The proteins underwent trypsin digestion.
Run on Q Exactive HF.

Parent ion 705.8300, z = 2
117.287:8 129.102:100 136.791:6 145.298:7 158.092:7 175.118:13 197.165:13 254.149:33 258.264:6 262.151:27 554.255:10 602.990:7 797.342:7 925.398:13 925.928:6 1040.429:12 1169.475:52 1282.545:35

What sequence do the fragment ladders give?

The uncharged mass of the precursor at m/z 705.8300 (2+) is 1409.645 Da.

Reading from the C-terminal end, the y series starts at water plus a proton (19.018):
y1 175.118: +156.100 = R
y2 262.151: +87.033 = S
y4 554.255: +292.104 = tentatively E + Y, order unknown
y6 797.342: +243.087 = tentatively D + Q, or E + N, or G + W, order unknown
y7 925.398: +128.056 = Q
y8 1040.429: +115.031 = D
y9 1169.475: +129.046 = E
y10 1282.545: +113.070 = L/I
The last y ion falls 128.11 short of MH+, which corresponds to K

That gives KLEDQ[243.087 Da][292.104 Da]SR; these steps do not settle the rest. L stands for leucine or isoleucine, which have the same mass.

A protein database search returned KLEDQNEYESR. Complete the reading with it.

243.087 Da is NE, whose residues add up to 243.086.
292.104 Da is YE, whose residues add up to 292.106.
Calculated mass 1409.642 Da; observed 1409.645 Da.

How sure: 99%
Interpreted peaks: 175.118 = y1, 262.151 = y2, 554.255 = y4, 797.342 = y6, 925.398 = y7, 1040.429 = y8, 1169.475 = y9, 1282.545 = y10, 158.092 = y1-NH3